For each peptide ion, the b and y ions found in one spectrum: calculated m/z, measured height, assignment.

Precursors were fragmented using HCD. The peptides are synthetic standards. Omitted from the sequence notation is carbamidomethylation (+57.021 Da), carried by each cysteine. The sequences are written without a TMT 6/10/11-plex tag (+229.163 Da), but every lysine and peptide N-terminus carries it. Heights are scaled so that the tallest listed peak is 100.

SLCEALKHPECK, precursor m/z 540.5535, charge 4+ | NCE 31
	268.657 1 y(2)^2
	317.202 2 b(1)
	333.178 1 y(3)^2
	376.276 10 y(1)
	381.704 100 y(4)^2
	419.578 1 y(6)^3
	430.286 3 b(2)
	450.234 5 y(5)^2
	457.272 16 y(7)^3
	466.604 18 b(8)^3
	480.951 13 y(8)^3
	498.955 2 b(9)^3
	536.306 44 y(2)
	541.969 11 b(10)^3
	590.317 4 b(3)
	595.313 2 b(11)^3
	615.004 1 y(11)^3
	628.863 5 y(6)^2
	630.873 59 b(7)^2
	665.349 18 y(3)
	685.405 29 y(7)^2
	699.402 98 b(8)^2
	719.360 13 b(4)
	720.924 2 y(8)^2
	762.402 38 y(4)
	785.445 1 y(9)^2
	790.397 8 b(5)
	812.450 2 b(10)^2
	899.461 2 y(5)
	903.481 3 b(6)

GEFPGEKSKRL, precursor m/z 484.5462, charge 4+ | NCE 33
	132.102 7 y(1)
	287.192 7 b(1)
	363.922 80 y(5)^3
	366.750 7 y(4)^2
	416.234 100 b(2)
	458.294 23 y(8)^3
	507.317 90 y(9)^3
	549.994 37 b(9)^3
	550.331 27 y(10)^3
	563.303 93 b(3)
	602.342 20 b(7)^2
	609.900 3 y(6)^2
	638.411 7 y(7)^2
	686.937 20 y(8)^2
	717.377 7 b(5)
	846.419 17 b(6)

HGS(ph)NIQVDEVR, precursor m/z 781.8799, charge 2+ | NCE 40
	175.119 68 y(1)
	274.187 100 y(2)
	367.229 51 b(1)
	403.230 86 y(3)
	409.692 1 b(5)^2
	424.251 11 b(2)
	473.721 4 b(6)^2
	518.257 11 y(4)
	617.325 6 y(5)
	705.292 2 b(4)
	745.384 10 y(6)
	818.376 3 b(5)
	858.468 6 y(7)
	946.435 2 b(6)
	972.511 9 y(8)